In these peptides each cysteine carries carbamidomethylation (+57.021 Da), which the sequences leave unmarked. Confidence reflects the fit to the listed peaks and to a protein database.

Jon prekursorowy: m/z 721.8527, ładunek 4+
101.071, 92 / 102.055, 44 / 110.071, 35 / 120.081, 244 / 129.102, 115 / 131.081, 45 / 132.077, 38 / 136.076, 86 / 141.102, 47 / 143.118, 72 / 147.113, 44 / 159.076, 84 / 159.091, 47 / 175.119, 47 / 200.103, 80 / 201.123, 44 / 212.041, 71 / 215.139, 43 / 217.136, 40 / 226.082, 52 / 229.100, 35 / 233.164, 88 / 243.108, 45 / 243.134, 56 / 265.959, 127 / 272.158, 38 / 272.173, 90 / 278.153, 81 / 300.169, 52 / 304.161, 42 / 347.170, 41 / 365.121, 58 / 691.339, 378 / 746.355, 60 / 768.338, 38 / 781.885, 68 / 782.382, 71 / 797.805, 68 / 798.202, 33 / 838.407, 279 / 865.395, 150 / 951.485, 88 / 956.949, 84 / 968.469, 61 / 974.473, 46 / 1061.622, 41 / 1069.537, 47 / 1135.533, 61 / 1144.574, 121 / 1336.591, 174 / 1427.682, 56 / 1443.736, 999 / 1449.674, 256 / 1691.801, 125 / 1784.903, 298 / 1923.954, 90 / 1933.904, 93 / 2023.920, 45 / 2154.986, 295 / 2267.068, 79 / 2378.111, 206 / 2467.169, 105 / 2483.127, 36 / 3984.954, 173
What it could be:
1. DAGHKCPVDNEILLENQLFPDNFAK, 0.90
Mods: only the fixed ones | Monoisotopic mass: 2883.3861 Da | Backbone bonds with an ion: 9 of 24 | Protein: TNF receptor-associated factor 6 (TRAF6, Q9Y4K3) | Order taken from the database: D1-V8, D9-I12, N16-Q17, P20-A24
Ion assignments: 101.07 imm. Q, 102.06 imm. E, 110.07 imm. H, 120.08 imm. F, 129.10 y(1)-H2O, 147.11 y(1), 159.08 a(2), 201.12 y(2)-NH3, 226.08 b(3)-H2O, 691.34 y(6), 781.89 b(14)(2+), 782.38 b(14)(2+) 13C, 838.41 y(7), 865.40 b(8), 951.49 y(8), 1336.59 b(12), 1449.67 b(13), 1691.80 b(15), 1933.90 b(17)

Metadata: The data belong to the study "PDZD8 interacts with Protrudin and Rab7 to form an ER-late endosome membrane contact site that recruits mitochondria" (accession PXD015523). The biological material was derived from Homo sapiens. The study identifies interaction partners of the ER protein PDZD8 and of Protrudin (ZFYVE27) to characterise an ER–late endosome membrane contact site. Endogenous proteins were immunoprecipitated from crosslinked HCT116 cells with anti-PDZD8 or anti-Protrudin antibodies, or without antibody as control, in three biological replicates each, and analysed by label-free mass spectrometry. The peptides result from digestion with trypsin. MS/MS acquired on Q Exactive Plus. Fragments with a clear isotope pattern were recalculated as singly charged ions.